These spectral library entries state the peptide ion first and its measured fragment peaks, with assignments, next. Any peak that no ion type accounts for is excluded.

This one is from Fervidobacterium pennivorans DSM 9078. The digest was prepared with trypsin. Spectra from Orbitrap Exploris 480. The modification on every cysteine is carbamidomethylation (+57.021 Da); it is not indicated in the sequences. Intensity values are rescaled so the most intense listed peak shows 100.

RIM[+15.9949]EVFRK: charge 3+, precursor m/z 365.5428
120.081	56	F immonium
129.102	100	y1-H2O
130.086	22	y1-NH3
147.113	35	y1
209.117	28	b3++
225.646	13	y3++
242.197	27	a2
270.193	51	b2
275.182	13	y4++
303.213	10	y2
344.211	68	precursor-CH4SO+++
353.228	26	b3-CH4SO
417.223	30	b3
433.257	9	y3-NH3
450.284	89	y3
482.272	31	b4-CH4SO
518.275	18	a4
546.277	45	b4
549.349	21	y4
660.382	10	y5-H2O
678.396	15	y5
How sure: 0.99

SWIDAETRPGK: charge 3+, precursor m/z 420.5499
129.102	100	y1-H2O
130.086	25	y1-NH3
147.113	33	y1
186.124	5	y2-H2O
246.124	35	a2
274.119	14	b2
301.188	5	y3
379.711	5	y7++
558.336	15	y5
687.374	10	y6
758.417	23	y7
873.441	28	y8
How sure: 0.99